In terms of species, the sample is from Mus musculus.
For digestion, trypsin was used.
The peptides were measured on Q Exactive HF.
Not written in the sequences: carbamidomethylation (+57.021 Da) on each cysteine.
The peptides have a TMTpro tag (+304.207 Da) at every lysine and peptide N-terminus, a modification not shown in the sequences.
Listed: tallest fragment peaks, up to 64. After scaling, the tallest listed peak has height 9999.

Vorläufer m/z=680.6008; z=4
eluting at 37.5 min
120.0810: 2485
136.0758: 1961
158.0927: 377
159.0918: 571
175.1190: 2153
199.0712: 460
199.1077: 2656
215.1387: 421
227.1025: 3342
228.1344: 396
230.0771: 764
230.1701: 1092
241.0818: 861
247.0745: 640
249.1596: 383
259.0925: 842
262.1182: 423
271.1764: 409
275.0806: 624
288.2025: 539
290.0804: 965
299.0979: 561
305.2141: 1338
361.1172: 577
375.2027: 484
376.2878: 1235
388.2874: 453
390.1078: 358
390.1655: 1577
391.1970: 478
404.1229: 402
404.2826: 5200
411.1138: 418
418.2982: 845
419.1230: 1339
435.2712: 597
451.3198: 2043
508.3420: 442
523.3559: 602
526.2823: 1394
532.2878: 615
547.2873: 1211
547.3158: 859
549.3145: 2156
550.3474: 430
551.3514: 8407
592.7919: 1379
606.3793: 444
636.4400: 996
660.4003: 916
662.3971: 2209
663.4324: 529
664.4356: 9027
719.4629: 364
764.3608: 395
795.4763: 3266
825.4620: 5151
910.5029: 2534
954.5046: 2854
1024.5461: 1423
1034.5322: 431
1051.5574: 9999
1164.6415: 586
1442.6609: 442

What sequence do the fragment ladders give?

The precursor at m/z 680.6008, charge 4+, has a neutral mass of 2718.374 Da.

y fragments, read from the C-terminus, starting with one water and one proton (19.018):
y1 175.1190: +156.1012 = R
y2 288.2025: +113.0835 = L/I
y3 435.2712: +147.0687 = F
y4 549.3145: +114.0433 = N
y5 662.3971: +113.0826 = L/I
y6 825.4620: +163.0649 = Y
y7 954.5046: +129.0426 = E
y8 1051.5574: +97.0528 = P
y9 1164.6415: +113.0841 = L/I
Delta mass, final y ion to intact peptide (MH+): 1554.74 = unidentified residues

For the b series, read from the N-terminus and start from a proton (1.007):
b1 404.2826: +403.2753 = V with the terminal +304.21
b2 551.3514: +147.0688 = F
b3 664.4356: +113.0842 = L/I
b4 795.4763: +131.0407 = M
b5 910.5029: +115.0266 = D
b6 1024.5461: +114.0432 = N
b ion 1442.6609: +418.1148 = unidentified residues

The complement of y 1164.6415 lies 113.09 from b 1442.6609: L/I

From these steps alone: VFLMDN<gap 418.1148>LLPEYLNFLR. Each L may be isoleucine.

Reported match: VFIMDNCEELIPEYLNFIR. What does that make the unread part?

- C(cam)EE: calculated 418.116, observed 418.1148
Peptide mass: 2718.372 Da (calculated).

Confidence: near certain, 99%
Fragment assignments:
- 120.0810: immonium F
- 136.0758: immonium Y
- 158.0927: y_1-NH3
- 175.1190: y_1
- 199.1077: int PE-CO
- 227.1025: int PE
- 228.1344: int LN
- 230.0771: int DN
- 241.0818: int EE-H2O
- 247.0745: int MD
- 259.0925: int EE
- 262.1182: int NF
- 271.1764: y_2-NH3
- 275.0806: int NC
- 288.2025: y_2
- 290.0804: int CE
- 305.2141: whole tag
- 361.1172: int MDN
- 375.2027: int LNF
- 376.2878: a_1
- 390.1078: int DNC
- 390.1655: int PEY
- 391.1970: int YLN
- 404.1229: int NCE
- 404.2826: b_1
- 419.1230: int CEE
- 435.2712: y_3
- 523.3559: a_2
- 526.2823: y_8++
- 532.2878: y_4-NH3
- 549.3145: y_4
- 551.3514: b_2
- 636.4400: a_3
- 662.3971: y_5
- 664.4356: b_3
- 764.3608: int PEYLNF
- 795.4763: b_4
- 825.4620: y_6
- 910.5029: b_5
- 954.5046: y_7
- 1024.5461: b_6
- 1034.5322: y_8-NH3
- 1051.5574: y_8
- 1164.6415: y_9
- 1442.6609: b_9